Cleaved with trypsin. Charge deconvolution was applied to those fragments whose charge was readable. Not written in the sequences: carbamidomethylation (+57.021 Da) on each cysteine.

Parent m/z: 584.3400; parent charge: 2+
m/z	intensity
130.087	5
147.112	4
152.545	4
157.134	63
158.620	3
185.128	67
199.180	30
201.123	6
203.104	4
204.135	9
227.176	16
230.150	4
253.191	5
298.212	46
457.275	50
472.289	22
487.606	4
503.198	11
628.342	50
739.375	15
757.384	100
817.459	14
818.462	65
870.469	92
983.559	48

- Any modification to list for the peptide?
  Negative.

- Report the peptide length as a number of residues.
  12 amino acid residues.

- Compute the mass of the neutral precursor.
  Using (m/z − 1.00728) × 2, the mass is 1166.665 Da.

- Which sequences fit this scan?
  AILLEGNPGVGK, firm

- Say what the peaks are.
    147.112 y1 +K
  204.135 y2 +G
  457.275 y5 +PGV
  628.342 y7 +GN
  757.384 y8 +E
  870.469 y9 +L
  983.559 y10 +L
  185.128 b2 +AI
  298.212 b3 +L
  130.087 y1-NH3
  739.375 y8-H2O
  157.134 a2
  199.180 internal IL-CO
  227.176 internal IL

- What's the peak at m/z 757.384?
  The ion at m/z 757.384 is y8, corresponding to the last 8 residues (EGNPGVGK), charge 1+.

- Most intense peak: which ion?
  m/z: 757.384 | Ion: y8 | Description: the last 8 residues (EGNPGVGK), charge 1+

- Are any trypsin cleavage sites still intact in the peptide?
  No.

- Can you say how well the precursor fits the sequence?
  The error is -0.4 ppm, given a calculated m/z of 584.3402.